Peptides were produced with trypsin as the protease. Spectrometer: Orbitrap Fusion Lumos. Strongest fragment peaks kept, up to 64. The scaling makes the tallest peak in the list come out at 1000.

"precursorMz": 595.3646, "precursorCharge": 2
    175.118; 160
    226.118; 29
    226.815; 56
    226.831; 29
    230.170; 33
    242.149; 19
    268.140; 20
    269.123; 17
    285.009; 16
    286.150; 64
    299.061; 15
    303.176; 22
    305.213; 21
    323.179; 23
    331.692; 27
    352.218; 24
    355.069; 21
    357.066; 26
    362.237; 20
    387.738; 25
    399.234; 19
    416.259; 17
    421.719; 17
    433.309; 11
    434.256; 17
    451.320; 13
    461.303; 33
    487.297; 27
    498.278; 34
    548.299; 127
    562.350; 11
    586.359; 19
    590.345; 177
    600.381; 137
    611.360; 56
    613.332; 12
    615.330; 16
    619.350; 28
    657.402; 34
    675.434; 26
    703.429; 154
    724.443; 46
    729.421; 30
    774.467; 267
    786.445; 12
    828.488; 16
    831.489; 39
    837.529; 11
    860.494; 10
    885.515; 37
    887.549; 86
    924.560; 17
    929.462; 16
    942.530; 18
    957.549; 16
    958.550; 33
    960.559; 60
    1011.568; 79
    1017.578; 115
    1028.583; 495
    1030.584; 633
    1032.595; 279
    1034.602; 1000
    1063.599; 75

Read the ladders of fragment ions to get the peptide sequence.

The 2+ precursor at m/z 595.3646 corresponds to a neutral mass of 1188.715 Da.

y series, read from the C-terminus, starting from water plus a proton (19.018):
y1 175.118: +156.100 = R
y2 303.176: +128.058 = Q
y3 416.259: +113.083 = L/I
y4 487.297: +71.038 = A
y5 600.381: +113.084 = L/I
y6 729.421: +129.040 = E
y7 828.488: +99.067 = V
Gap from the last y ion to MH+: 361.23 = G with the terminal +304.21

b series (read from the N-terminus; start 1.007, a proton):
b1 362.237: +361.230 = G with the terminal +304.21
b2 461.303: +99.066 = V
b3 590.345: +129.042 = E
b4 703.429: +113.084 = L/I
b5 774.467: +71.038 = A
b6 887.549: +113.082 = L/I
From: last b ion; to: whole peptide (MH+ - H2O); difference: 284.16 = maybe Q + R; order not shown

The matched peptide reads (+304.21)-GVELAIQR and has a calculated mass of 1188.715 Da. Telling L from I takes more than these masses.

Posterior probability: 99%
Annotation:
175.12	y1
303.18	y2
416.26	y3
487.30	y4
600.38	y5
729.42	y6
828.49	y7
362.24	b1
461.30	b2
590.35	b3
703.43	b4
774.47	b5
887.55	b6
286.15	y2-NH3
399.23	y3-NH3
433.31	a2
562.35	a3
675.43	a4
586.36	prec-H2O++
305.21	intact tag